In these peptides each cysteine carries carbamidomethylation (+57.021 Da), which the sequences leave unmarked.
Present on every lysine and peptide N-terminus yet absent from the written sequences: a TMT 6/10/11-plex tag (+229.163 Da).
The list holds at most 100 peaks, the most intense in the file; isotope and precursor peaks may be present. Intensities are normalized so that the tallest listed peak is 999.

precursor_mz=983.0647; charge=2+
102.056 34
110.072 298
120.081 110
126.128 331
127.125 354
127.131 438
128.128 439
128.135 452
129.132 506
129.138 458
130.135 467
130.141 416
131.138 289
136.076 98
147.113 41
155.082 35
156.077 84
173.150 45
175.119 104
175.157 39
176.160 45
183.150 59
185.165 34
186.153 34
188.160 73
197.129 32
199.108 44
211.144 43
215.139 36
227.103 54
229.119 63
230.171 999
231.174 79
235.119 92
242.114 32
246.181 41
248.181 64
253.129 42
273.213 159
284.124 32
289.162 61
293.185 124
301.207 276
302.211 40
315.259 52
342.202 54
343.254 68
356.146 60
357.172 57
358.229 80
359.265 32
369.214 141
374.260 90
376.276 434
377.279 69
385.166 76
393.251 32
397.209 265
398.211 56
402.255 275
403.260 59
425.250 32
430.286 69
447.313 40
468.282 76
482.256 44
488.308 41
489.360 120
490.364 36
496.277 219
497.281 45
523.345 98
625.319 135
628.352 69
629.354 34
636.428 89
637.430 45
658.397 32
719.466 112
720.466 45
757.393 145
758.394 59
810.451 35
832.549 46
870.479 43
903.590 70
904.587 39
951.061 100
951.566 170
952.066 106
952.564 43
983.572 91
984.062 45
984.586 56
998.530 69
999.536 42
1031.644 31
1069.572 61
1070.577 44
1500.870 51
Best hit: ATPEEIQALM[+15.9949]FLK
ID confidence: 99%
Competing matches: none found
Molecular formula: C84[13C]8H151N17[15N]2O25S; Intensity explained: 69%; Cleavages seen: 10 of 12; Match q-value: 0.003; Protein's organism: Mus musculus
Annotated peaks:
imm. E: 102.06
imm. F: 120.08
reporter: 126.13
reporter: 127.13
reporter: 127.13
reporter: 128.13
reporter: 128.14
reporter: 129.13
reporter: 129.14
reporter: 130.14
reporter: 130.14
reporter: 131.14
intact tag: 230.17
intact tag isotope: 231.17
a1: 273.21
b1: 301.21
b1 isotope: 302.21
internal-PEE: 356.15
a2: 374.26
y1: 376.28
y1 isotope: 377.28
b2: 402.26
b2 isotope: 403.26
y2: 489.36
y2 isotope: 490.36
b4: 628.35
b4 isotope: 629.35
y3: 636.43
y3 isotope: 637.43
y4-CH4SO: 719.47
y4-CH4SO isotope: 720.47
b5: 757.39
b5 isotope: 758.39
y5-CH4SO: 832.55
b6: 870.48
y6-CH4SO: 903.59
y6-CH4SO isotope: 904.59
prec-CH4SO 2+: 951.06
prec-CH4SO 2+ isotope: 951.57
prec-CH4SO 2+ 2nd isotope: 952.07
prec-CH4SO 2+ 3rd isotope: 952.56
b7: 998.53
b7 isotope: 999.54
y7-CH4SO: 1031.64
b8: 1069.57
b8 isotope: 1070.58

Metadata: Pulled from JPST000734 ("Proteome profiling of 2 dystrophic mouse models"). Taxonomy: Mus musculus. Sample details: strain: C57BL/6 background; material: tibialis anterior muscle; health: mixed: healthy and Duchenne muscular dystrophy models; time: 16 weeks of age; multiplexed genotypes: wild type, mdx, mdx52 (3 mice each); fraction: IEF fraction 47. Cleaved with trypsin. Acquisition: HCD on Q Exactive.